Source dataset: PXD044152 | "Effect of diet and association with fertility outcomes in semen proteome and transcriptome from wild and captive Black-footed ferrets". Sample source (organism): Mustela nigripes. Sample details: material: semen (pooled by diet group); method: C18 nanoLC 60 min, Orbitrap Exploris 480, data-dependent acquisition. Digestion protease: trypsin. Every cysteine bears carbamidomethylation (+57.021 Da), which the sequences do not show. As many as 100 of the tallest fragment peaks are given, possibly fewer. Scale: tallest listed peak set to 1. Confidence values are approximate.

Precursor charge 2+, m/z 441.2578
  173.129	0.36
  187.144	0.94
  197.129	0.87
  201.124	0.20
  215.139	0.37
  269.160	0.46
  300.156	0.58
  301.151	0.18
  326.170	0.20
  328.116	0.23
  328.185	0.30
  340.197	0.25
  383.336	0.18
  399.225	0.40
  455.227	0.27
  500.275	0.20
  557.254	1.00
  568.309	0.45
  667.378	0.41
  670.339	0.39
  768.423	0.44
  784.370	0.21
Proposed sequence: ITVLDAIH (almost certain, 99%)
Elemental formula: C40H68N10O12 | Mass error: -0.9 ppm | Matched intensity: 71% | Bonds covered: 6 of 7 | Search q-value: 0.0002
Fragment ions: 173.13 [internal TV-28]; 187.14 [a2]; 197.13 [b2-18]; 201.12 [internal TV]; 215.14 [b2]; 269.16 [y2]; 300.16 [internal LDA]; 328.19 [internal VLD]; 340.20 [y3]; 399.23 [internal VLDA]; 455.23 [y4]; 568.31 [y5]; 667.38 [y6]; 768.42 [y7]